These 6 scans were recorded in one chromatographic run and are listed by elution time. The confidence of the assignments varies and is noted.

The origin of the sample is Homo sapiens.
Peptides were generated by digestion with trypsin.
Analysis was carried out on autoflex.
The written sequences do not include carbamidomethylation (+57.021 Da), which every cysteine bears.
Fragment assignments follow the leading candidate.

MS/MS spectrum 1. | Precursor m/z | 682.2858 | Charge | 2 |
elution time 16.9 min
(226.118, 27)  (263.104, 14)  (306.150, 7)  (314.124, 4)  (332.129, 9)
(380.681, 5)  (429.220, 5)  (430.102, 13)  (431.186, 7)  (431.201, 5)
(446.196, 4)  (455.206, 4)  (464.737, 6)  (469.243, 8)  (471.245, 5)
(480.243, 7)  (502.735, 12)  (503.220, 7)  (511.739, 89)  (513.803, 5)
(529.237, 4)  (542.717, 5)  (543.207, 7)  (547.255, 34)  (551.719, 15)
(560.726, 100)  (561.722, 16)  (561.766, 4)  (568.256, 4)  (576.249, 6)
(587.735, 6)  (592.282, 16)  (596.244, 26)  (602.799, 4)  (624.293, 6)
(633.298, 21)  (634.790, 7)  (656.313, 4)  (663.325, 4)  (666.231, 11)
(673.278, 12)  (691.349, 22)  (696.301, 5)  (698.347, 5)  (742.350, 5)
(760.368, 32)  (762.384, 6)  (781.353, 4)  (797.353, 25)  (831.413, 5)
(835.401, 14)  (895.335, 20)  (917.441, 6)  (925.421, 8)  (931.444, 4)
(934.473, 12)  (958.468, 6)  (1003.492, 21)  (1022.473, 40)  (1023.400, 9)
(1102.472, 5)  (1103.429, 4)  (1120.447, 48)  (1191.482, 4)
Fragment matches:
263.104 → y2
430.102 → y3
666.231 → y5
895.335 → y7
1023.400 → y8
1120.447 → y9
560.726 → y9++
1191.482 → y10
596.244 → y10++
469.243 → b5
698.347 → b7
835.401 → b8
934.473 → b9
332.129 → y3-H3PO4
568.256 → y5-H3PO4
797.353 → y7-H3PO4
925.421 → y8-H3PO4
1022.473 → y9-H3PO4
1103.429 → y9-NH3
511.739 → y9-H3PO4++
551.719 → y9-H2O++
547.255 → y10-H3PO4++
587.735 → y10-NH3++
226.118 → b3-H2O
917.441 → b9-NH3
1003.492 → b10-H3PO4
633.298 → precursor-H3PO4++
673.278 → precursor-H2O++
592.282 → internal PQTQH
691.349 → internal PQTQHV
Peptide: ATAPQTQHVS[Phospho]PM[Oxidation]
How sure: confident
Modifications: phosphorylation on S10 and oxidation on M12
Bonds covered: 8 of 11

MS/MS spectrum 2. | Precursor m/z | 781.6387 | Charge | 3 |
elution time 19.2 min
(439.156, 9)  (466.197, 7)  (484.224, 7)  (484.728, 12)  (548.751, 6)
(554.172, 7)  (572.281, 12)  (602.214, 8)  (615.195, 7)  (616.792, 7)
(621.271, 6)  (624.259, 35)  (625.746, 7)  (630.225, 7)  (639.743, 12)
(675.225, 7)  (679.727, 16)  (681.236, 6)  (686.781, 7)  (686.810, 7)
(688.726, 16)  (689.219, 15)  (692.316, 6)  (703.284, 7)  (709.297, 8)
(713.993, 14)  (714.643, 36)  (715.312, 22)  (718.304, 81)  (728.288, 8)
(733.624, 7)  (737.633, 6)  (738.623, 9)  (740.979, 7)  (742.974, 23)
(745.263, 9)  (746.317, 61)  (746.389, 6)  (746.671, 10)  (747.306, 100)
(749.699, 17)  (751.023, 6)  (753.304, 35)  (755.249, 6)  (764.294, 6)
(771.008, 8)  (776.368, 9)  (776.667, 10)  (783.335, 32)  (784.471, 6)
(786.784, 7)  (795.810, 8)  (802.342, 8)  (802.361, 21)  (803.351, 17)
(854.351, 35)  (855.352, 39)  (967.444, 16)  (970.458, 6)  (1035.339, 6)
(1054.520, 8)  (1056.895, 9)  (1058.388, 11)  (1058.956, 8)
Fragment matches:
624.259 → y5
753.304 → y6
854.351 → y7
967.444 → y8
484.224 → y8++
548.751 → y9++
688.726 → b11++
745.263 → b12++
795.810 → b13++
615.195 → b10-H2O++
639.743 → b11-H3PO4++
679.727 → b11-H2O++
786.784 → b13-H2O++
855.352 → y7 iso1
Peptide: ET[Phospho]TCSKESN[Deamidated]EELTESCETK
How sure: doubtful
Runners-up: ETTCS[Phospho]KESNEELTESCETK picked at isotope +1, doubtful; ETTCSKES[Phospho]NEELTESCETK picked at isotope +1, doubtful; ETT[Phospho]CSKESNEELTESCETK picked at isotope +1, doubtful

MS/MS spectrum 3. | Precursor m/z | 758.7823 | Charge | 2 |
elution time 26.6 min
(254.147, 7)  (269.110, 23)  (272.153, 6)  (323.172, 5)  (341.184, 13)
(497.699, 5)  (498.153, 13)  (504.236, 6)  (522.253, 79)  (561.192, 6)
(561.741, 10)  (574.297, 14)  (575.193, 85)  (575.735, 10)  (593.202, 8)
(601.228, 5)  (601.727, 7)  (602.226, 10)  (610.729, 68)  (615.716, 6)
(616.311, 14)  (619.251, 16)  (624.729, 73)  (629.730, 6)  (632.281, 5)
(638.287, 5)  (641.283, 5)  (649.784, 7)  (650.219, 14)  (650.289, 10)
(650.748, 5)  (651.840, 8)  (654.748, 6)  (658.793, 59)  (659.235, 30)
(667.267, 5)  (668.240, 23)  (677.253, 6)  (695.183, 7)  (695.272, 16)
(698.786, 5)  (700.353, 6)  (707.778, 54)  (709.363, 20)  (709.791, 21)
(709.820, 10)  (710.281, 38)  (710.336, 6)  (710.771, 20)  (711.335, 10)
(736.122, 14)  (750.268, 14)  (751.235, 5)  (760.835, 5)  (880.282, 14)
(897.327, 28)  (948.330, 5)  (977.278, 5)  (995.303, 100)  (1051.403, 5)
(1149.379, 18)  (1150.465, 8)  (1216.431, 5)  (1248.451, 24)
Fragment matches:
269.110 → y2
522.253 → y5
1216.431 → y11
677.253 → y12++
880.282 → b7
995.303 → b8
498.153 → b8++
1149.379 → b10
575.193 → b10++
1248.451 → b11
624.729 → b11++
668.240 → b12++
504.236 → y5-H2O
695.272 → b6-H3PO4
897.327 → b8-H3PO4
977.278 → b8-H2O
497.699 → b9-H3PO4++
1051.403 → b10-H3PO4
1150.465 → b11-H3PO4
575.735 → b11-H3PO4++
615.716 → b11-H2O++
619.251 → b12-H3PO4++
659.235 → b12-H2O++
709.791 → precursor-H3PO4++
750.268 → precursor-NH3++
254.147 → internal PGV
Peptide: YHGHS[Phospho]MSDPGVSY
How sure: fairly confident
Runners-up: YHGHSMS[Phospho]DPGVSY, doubtful
Modifications: phosphorylation on S5
Bonds covered: 7 of 12

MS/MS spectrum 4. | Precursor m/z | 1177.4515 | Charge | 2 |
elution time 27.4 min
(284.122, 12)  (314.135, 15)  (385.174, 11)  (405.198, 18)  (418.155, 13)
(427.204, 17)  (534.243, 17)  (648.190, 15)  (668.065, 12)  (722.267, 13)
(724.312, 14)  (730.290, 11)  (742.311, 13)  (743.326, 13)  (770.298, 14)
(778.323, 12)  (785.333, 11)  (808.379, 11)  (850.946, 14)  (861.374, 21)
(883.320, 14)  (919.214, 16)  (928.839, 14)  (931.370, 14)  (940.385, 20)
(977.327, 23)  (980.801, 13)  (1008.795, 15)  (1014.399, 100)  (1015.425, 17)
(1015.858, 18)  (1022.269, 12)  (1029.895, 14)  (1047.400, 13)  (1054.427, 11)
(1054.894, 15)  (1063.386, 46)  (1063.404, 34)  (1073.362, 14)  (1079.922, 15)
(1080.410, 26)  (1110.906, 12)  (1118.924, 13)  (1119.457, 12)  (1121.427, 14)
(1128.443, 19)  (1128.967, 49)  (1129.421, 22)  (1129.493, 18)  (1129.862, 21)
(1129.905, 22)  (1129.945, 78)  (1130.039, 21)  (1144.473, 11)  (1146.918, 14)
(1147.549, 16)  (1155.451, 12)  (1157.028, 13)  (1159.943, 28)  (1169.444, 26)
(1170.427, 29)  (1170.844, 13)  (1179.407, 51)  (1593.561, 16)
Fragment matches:
405.198 → y3
534.243 → y4
1073.362 → y8
1063.404 → y17++
742.311 → b7
1144.473 → b10
1014.399 → y17-H3PO4++
1054.894 → y17-NH3++
1118.924 → y18-H2O++
724.312 → b7-H2O
940.385 → b9-H2O
1128.443 → precursor-H3PO4++
314.135 → internal PTD
Peptide: VEPTDAESEWHS[Phospho]ENEEEEK
How sure: leaning

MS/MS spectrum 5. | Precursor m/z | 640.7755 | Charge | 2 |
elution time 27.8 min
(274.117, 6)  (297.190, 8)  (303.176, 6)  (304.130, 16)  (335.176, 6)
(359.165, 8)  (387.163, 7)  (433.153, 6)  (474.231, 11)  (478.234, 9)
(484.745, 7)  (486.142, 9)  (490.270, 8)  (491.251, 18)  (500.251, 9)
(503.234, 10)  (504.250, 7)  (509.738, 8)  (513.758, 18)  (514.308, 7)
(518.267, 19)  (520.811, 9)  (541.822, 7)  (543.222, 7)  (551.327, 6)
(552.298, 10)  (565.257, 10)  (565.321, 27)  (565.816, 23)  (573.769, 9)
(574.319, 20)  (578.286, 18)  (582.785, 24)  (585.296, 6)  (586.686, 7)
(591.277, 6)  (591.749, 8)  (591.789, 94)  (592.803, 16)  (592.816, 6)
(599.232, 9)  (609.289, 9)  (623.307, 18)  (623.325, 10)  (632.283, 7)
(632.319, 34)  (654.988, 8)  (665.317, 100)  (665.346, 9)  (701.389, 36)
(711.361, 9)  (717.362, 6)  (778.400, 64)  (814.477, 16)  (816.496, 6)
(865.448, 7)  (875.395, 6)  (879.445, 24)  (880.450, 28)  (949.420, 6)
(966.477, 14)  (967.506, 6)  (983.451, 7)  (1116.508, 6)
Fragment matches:
303.176 → y2
491.251 → y4
578.286 → y5
665.317 → y6
778.400 → y7
879.445 → y8
966.477 → y9
474.231 → y4-NH3
304.130 → b3-H3PO4
591.789 → precursor-H3PO4++
Peptide: S[Phospho]FSTISSSTQR
How sure: confident
Modifications: phosphorylation on S1
Bonds covered: 7 of 10

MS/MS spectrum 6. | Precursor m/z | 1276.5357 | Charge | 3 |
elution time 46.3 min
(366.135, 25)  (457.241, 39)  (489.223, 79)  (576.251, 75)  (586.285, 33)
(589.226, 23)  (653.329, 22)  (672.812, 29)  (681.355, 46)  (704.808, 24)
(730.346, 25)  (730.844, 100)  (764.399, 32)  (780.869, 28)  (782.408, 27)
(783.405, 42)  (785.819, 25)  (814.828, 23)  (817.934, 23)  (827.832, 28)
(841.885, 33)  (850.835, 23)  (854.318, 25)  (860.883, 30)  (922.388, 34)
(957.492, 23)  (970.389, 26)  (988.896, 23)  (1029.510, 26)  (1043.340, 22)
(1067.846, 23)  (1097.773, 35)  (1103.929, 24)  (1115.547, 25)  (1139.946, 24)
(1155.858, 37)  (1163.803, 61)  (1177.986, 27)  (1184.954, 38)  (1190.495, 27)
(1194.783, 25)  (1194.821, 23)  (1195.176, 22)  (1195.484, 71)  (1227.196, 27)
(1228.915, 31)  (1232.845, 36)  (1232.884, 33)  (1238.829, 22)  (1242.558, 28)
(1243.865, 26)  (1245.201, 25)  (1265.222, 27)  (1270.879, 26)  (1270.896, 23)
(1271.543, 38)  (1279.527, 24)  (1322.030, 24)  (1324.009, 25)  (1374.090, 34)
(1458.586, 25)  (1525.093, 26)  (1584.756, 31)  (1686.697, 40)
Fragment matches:
457.241 → y4
586.285 → y5
782.408 → y7
730.346 → y13++
780.869 → y14++
860.883 → y15++
785.819 → b12++
1184.954 → b19++
764.399 → y7-H2O
672.812 → y12-H2O++
681.355 → y13-H3PO4++
1177.986 → y21-NH3++
827.832 → b13-NH3++
1243.865 → precursor-H3PO4+++
Peptide: IYHPSCYEDYQNTSSFDCTPS[Phospho]PSKTPVENPLN
How sure: doubtful
Runners-up: IYHPSCYEDYQNTSSFDCTPSPS[Phospho]KTPVENPLN, doubtful; IYHPSCYEDYQNTSSFDCTPSPSKT[Phospho]PVENPLN, doubtful